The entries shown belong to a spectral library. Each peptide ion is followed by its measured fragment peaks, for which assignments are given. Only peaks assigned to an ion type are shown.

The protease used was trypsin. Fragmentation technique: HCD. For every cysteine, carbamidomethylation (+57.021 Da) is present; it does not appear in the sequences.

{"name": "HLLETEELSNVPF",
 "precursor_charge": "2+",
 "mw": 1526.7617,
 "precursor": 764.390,
 "peak_list": [[1265.646, 23, "b11"], [1237.652, 6, "a11"], [1166.582, 19, "b10"], [1148.562, 12, "b10-H2O"], [1052.528, 8, "b9"], [1034.527, 7, "b9-H2O"], [965.499, 16, "b8"], [852.418, 21, "b7"], [723.365, 11, "b6"], [493.276, 6, "b4"], [263.140, 100, "y2"], [251.151, 9, "b2"]]}
Certainty: almost certain, 99%